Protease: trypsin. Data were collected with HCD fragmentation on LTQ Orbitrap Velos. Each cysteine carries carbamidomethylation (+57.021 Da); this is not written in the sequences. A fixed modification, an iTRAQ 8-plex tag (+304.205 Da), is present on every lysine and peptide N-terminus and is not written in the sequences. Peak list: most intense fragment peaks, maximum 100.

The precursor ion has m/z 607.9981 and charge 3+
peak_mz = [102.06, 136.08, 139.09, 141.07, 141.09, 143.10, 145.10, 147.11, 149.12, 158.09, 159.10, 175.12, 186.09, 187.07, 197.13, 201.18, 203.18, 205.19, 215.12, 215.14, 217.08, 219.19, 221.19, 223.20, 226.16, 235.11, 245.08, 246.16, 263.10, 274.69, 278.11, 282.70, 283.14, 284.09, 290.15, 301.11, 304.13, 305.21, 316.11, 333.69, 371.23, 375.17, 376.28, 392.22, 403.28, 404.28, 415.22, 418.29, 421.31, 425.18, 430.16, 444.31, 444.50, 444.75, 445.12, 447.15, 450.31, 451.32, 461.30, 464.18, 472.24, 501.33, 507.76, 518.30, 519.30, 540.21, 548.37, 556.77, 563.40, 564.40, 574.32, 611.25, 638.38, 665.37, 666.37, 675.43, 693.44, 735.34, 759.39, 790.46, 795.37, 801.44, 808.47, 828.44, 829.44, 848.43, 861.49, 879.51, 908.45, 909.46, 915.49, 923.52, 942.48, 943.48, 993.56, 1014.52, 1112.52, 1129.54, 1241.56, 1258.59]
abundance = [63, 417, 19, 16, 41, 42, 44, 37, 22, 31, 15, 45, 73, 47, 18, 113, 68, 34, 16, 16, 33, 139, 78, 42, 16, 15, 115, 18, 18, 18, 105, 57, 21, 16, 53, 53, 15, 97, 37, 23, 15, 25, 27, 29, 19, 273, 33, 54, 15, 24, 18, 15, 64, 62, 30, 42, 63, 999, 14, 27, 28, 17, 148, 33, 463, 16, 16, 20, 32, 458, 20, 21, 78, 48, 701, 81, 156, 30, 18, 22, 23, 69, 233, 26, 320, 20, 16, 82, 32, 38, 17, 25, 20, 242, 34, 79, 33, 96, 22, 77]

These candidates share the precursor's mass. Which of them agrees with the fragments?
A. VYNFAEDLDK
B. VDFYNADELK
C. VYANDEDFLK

B. For the b and y ions, the match counts are 5 for A, 16 for B and 7 for C.

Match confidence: 99%
Annotated peaks: y(1) at 451.32; b(3) at 666.37; b(2) at 519.30; y(2) at 564.40; imm Y at 136.08; b(4) at 829.44; b(1) at 404.28; b(5) at 943.48; y(4) at 808.47; y(3) at 693.44; int. DE at 245.08; int. YN at 278.11; intact tag at 305.21; b(7) at 1129.54; y(5) at 879.51; y(3)-H2O at 675.43; b(6) at 1014.52; a(3) at 638.38; b(8) at 1258.59; int. NA at 186.09; a(4) at 801.44; imm E at 102.06; y(2)²⁺ at 282.70; int. NAD at 301.11; int. AD at 187.07; int. ADE at 316.11; y(6) at 993.56; b(7)-NH3 at 1112.52; int. DE-CO at 217.08; int. NA-CO at 158.09; int. YNAD at 464.18; int. FYN at 425.18; y(4)-H2O at 790.46; b(8)-NH3 at 1241.56; int. NADE at 430.16; int. DF at 263.10; a(5) at 915.49; int. DFYN at 540.21; y(1)²⁺ at 226.16; y(5)-H2O at 861.49; int. DF-CO at 235.11